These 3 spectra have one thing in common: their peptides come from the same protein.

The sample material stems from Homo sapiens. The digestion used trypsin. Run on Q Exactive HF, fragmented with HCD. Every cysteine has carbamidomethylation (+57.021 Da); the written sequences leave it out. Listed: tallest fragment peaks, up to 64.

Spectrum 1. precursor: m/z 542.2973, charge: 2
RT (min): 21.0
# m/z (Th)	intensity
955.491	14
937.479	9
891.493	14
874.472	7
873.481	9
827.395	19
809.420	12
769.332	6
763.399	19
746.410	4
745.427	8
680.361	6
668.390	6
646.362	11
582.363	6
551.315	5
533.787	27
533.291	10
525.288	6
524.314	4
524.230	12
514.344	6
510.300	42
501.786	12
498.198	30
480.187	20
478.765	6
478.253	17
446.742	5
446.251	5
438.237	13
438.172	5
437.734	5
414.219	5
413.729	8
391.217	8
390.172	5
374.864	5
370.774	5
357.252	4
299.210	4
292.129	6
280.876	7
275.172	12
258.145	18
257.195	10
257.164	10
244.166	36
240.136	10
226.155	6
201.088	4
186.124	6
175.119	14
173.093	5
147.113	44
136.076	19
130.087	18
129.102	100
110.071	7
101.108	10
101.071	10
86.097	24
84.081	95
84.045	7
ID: KKM(ox)EIYQK
Estimated confidence: confident, 99%
Alternative assignments: none
Interpreted peaks:
84.05,immonium E-H2O
84.08,immonium K-NH3
86.10,immonium L/I
101.07,immonium Q
101.11,a1
129.10,y1-H2O
130.09,y1-NH3
136.08,immonium Y
147.11,y1
257.20,b2
258.15,y2-NH3
275.17,y2
390.17,internal M(ox)EI
438.24,y3
446.25,y7-CH4SO++
478.25,y7++
510.30,p-CH4SO++
533.29,p-H2O++
533.79,p-NH3++
551.32,y4
582.36,b5-CH4SO
646.36,b5
680.36,y5
745.43,b6-CH4SO
763.40,y6-CH4SO
809.42,b6
827.40,y6
873.48,b7-CH4SO
891.49,y7-CH4SO
937.48,b7
955.49,y7

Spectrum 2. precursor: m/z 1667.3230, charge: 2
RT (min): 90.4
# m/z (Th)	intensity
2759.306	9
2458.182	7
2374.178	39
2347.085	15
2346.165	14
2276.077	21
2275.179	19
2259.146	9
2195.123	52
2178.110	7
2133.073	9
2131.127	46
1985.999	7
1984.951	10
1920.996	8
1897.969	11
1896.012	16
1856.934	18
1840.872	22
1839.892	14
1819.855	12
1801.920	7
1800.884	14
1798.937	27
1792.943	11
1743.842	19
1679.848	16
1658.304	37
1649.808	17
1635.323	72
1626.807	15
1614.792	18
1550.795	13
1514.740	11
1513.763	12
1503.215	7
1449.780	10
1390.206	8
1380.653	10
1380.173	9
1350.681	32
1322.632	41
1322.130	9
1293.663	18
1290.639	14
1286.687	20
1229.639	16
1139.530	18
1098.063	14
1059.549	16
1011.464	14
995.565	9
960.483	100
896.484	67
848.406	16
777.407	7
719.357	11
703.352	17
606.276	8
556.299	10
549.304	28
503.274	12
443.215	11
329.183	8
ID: LEEALYEYQPLQIETYGPHVPELEM(ox)LGR
Estimated confidence: confident, 99%
Alternative assignments: none
Interpreted peaks:
443.22,b4
556.30,b5
719.36,b6
848.41,b7
896.48,y8-CH4SO
960.48,y8
1011.46,b8
1059.55,y9
1098.06,y19++
1139.53,b9
1286.69,y12-CH4SO
1293.66,y11
1350.68,y12
1380.65,y23-H2O++
1513.76,y13
1550.80,y14-CH4SO
1614.79,y14
1635.32,p-CH4SO++
1658.30,p-H2O++
1679.85,y15-CH4SO
1743.84,y15
1839.89,y16-NH3
1856.93,y16
1921.00,y17-CH4SO
1984.95,y17
2131.13,y19-CH4SO
2178.11,y19-NH3
2195.12,y19
2346.17,a20
2374.18,b20

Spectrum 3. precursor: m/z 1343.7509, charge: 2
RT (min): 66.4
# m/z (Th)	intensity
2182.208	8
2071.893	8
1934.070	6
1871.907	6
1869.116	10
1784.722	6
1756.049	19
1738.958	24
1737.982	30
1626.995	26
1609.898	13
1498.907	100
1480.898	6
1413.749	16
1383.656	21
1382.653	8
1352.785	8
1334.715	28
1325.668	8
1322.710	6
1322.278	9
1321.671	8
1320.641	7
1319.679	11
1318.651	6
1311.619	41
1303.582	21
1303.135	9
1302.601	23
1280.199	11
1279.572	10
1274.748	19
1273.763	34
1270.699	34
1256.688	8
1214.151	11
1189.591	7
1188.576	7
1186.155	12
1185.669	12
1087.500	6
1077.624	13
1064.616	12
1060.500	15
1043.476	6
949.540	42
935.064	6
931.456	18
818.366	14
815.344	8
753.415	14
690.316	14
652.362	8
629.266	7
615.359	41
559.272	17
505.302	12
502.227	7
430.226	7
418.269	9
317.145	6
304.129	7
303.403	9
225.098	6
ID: STQLEMQLEKPKPVKPVTFSTGIK
Estimated confidence: confident, 99%
Alternative assignments: none
Interpreted peaks:
317.15,b3
418.27,y4
430.23,b4
505.30,y5
559.27,b5
652.36,y6
690.32,b6
753.42,y7
818.37,b7
931.46,b8
935.06,y17++
949.54,y9
1043.48,b9-NH3
1060.50,b9
1064.62,y19++
1077.62,y10
1185.67,y21++
1188.58,b10
1214.15,b22++
1270.70,b23++
1273.76,y12
1334.72,p-H2O++
1413.75,b12
1480.90,y14-H2O
1498.91,y14
1627.00,y15
1737.98,b15
1756.05,y16
1869.12,y17
1934.07,b17
2182.21,b19

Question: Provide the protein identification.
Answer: CDK-activating kinase assembly factor MAT1 (MNAT1, P51948).

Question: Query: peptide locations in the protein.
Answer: KKMEIYQK (120-127), STQLEMQLEKPKPVKPVTFSTGIK (205-228), LEEALYEYQPLQIETYGPHVPELEMLGR (241-268).

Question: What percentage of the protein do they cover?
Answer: The protein has 309 residues and they cover 60 of them (19%).